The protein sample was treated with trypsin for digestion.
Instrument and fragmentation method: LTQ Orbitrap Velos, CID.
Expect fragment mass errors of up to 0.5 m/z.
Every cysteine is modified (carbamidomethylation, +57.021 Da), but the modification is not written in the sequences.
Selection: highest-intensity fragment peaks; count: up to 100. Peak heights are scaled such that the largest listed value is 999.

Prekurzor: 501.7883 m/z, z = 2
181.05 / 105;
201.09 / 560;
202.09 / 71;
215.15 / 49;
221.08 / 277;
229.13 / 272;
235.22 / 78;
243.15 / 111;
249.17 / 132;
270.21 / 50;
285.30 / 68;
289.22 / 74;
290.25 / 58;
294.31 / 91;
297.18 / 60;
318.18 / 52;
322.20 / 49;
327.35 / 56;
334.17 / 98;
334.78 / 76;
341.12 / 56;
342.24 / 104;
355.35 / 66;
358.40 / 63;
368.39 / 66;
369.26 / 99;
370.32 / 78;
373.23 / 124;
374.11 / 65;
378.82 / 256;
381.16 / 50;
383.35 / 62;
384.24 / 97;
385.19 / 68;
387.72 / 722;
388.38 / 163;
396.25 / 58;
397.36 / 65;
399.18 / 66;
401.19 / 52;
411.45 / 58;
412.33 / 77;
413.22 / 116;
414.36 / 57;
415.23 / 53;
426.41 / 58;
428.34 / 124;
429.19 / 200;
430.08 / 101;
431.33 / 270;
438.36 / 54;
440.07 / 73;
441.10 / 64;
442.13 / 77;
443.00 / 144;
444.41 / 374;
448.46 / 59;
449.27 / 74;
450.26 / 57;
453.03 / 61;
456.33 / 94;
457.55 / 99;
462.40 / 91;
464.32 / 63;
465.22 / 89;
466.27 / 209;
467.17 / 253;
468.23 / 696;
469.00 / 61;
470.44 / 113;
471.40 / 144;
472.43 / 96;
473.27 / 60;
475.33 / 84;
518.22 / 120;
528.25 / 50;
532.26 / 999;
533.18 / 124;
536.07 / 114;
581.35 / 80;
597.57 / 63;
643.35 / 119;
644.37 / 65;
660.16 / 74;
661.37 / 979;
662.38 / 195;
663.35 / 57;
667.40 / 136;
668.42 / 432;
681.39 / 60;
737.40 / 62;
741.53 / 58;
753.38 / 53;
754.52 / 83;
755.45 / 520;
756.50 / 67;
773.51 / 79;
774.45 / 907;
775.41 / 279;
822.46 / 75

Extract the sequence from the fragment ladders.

The precursor at m/z 501.7883 with charge 2+ has a neutral mass of 1001.562 Da.

y-ion ladder, read starting at the C-terminus, from H2O plus a proton (19.018):
y? 181.05: +162.03 = a stretch of undetermined residues
y? 294.31: +113.26 = L/I
y? 431.33: +137.02 = H
y? 532.26: +100.93 = T
y? 661.37: +129.11 = E
y? 774.45: +113.08 = L/I
Whole peptide (MH+) minus the last y ion: 228.12 = a gap consistent with D + L/I, or E + V, or M + P, or N + N

b series (read from the N-terminus; start 1.007, a proton):
b2 229.13: +228.12 = a gap consistent with D + L/I, or E + V, or M + P, or N + N
b3 342.24: +113.11 = L/I
b? 822.46: +480.22 = a stretch of undetermined residues
MH+ - H2O - last b ion: 162.10 = a stretch of undetermined residues

What the steps support is (228.12 Da)LETHL(162.03 Da); they leave the rest open. Read L as L or I.

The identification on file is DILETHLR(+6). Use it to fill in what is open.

Gap 228.12 -> DI (228.111)
Gap 162.03 -> R(+6) (162.121)
Its calculated mass is 1001.560 Da, and the precursor gives 1001.562.

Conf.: 99%
Peak identities: y4 at 532.26, y5 at 661.37, y6 at 774.45, y6^2 at 387.72, a2 at 201.09, y7^2 at 444.41, y6 13C at 775.41, b2 at 229.13, y3 at 431.33, y5 13C at 662.38, y4 13C at 533.18, y5-H2O at 643.35, y3-H2O at 413.22, y1 at 181.05, b3 at 342.24, y2 at 294.31, b7 at 822.46